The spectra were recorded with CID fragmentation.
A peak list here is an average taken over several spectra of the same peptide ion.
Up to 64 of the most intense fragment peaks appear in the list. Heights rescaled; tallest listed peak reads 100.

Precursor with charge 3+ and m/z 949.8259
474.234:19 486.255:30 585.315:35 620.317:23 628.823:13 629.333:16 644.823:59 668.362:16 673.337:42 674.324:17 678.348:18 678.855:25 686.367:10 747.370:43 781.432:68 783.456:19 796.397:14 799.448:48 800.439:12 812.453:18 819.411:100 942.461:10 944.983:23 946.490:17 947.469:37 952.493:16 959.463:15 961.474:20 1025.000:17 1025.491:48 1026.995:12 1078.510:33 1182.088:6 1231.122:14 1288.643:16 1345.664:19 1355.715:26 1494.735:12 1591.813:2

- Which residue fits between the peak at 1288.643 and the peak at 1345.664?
  The separation is 57.021, consistent with glycine (G) at residue mass 57.021.

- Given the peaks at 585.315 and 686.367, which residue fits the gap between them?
  A residue mass of 101.048, that of threonine (T), matches the observed gap of 101.052.

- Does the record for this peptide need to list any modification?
  Yes, it carries carbamidomethylation on C9.

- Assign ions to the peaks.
  y8: 819.411
y9: 947.469
y9 2+: 474.234
y10: 1078.510
y12: 1288.643
y12 2+: 644.823
y13: 1345.664
y13 2+: 673.337
y15: 1591.813
y15 2+: 796.397
y18 2+: 944.983
y19 2+: 1025.000
y23 2+: 1231.122
b5: 486.255
b6: 585.315
b7: 686.367
b8: 799.448
b9: 959.463
b13: 1355.715
b7-H2O: 668.362
b8-H2O: 781.432
b8 M+1: 800.439

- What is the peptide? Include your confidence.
  #1 TGLDVVTIC(+57.02)PSLVFGPLMQPTVNSSSK (high)

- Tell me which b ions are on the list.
  b5, b6, b7, b8, b9 and b13.

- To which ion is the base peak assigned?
  m/z 819.411 is y8: the last 8 residues (PTVNSSSK), charge 1+.

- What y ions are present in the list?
  y8, y9, y10, y12, y13, y15, y18, y19 and y23.

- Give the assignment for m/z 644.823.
  At m/z 644.823: y12 2+, corresponding to the last 12 residues (PLMQPTVNSSSK), charge 2+.